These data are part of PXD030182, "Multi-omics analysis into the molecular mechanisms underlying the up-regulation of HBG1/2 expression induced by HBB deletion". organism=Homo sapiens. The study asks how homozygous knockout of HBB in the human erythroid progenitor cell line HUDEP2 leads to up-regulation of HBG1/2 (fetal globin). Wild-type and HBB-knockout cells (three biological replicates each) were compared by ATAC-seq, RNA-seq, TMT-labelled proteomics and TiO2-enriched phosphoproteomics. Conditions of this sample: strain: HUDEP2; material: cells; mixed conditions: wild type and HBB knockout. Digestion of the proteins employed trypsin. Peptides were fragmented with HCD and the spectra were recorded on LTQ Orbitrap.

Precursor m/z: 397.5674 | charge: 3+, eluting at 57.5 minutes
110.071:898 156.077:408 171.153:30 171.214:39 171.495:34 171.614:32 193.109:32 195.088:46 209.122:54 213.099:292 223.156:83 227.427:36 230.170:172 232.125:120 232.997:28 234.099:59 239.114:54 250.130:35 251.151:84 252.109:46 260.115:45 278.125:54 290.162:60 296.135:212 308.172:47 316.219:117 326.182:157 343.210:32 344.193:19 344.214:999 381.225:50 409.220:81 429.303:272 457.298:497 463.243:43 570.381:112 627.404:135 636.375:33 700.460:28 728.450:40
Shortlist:
* [+229.1629]-NLLGTHLGH - 0.99
Modified residues: a TMT 6/10/11-plex tag on the N-terminus | Chemical formula: C50[13C]4H88N15[15N]O14 | Theoretical neutral mass: 1189.6770 Da | Bonds covered: 8 of 8 | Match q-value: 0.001 | Source protein: Tuberin (TSC2, P49815) | Position in protein: 262-270 | Species: Homo sapiens | Cleavage: one end was not made by the enzyme
Labelled peaks: 156.077 (y(1)) | 213.099 (y(2)) | 326.182 (y(3)) | 463.243 (y(4)) | 232.125 (y(4)^2) | 344.214 (b(1)) | 457.298 (b(2)) | 570.381 (b(3)) | 627.404 (b(4)) | 728.450 (b(5)) | 195.088 (y(2)-H2O) | 308.172 (y(3)-H2O) | 316.219 (a(1)) | 429.303 (a(2)) | 700.460 (a(5)) | 223.156 (internal HL-CO) | 239.114 (internal TH) | 251.151 (internal HL) | 278.125 (internal GTH-H2O) | 296.135 (internal GTH) | 409.220 (internal LGTH) | 110.071 (H immonium) | 230.170 (whole tag)